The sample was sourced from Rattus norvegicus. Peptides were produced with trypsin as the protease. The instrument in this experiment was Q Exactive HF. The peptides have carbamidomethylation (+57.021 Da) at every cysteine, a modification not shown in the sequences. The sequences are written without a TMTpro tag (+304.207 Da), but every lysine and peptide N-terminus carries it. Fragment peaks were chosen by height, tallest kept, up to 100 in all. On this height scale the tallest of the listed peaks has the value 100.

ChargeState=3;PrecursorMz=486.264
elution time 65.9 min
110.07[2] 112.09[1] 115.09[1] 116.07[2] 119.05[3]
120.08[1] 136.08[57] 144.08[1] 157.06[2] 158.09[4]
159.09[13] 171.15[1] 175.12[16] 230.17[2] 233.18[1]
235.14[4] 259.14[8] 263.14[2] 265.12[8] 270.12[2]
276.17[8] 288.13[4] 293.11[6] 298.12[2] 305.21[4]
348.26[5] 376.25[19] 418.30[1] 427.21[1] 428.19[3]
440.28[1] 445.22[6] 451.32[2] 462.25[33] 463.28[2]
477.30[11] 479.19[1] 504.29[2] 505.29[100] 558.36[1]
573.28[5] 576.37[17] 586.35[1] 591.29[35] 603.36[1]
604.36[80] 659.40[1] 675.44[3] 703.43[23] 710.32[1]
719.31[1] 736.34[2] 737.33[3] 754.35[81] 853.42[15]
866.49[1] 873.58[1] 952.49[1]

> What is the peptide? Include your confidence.
AEVVYEWTR, probability 99%

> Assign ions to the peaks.
112.09 = imm(R-NH3); 136.08 = imm(Y); 158.09 = y1-NH3; 159.09 = imm(W); 175.12 = y1; 235.14 = int VY-CO; 259.14 = y2-NH3; 263.14 = int VY; 265.12 = int YE-CO; 270.12 = int WT-H2O; 276.17 = y2; 288.13 = int WT; 293.11 = int YE; 305.21 = cleaved tag; 348.26 = a1; 376.25 = b1; 427.21 = y6^2; 445.22 = y3-NH3; 462.25 = y3; 477.30 = a2; 479.19 = int YEW; 505.29 = b2; 573.28 = y4-H2O; 576.37 = a3; 586.35 = b3-H2O; 591.29 = y4; 604.36 = b3; 675.44 = a4; 703.43 = b4; 736.34 = y5-H2O; 737.33 = y5-NH3; 754.35 = y5; 853.42 = y6; 866.49 = b5; 952.49 = y7

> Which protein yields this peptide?
Gamma-aminobutyric acid receptor subunit alpha-1 (Gabra1, P62813), residues 191 to 199.

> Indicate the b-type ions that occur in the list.
b1, b2, b3, b4 and b5.

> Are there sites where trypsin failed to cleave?
It has none.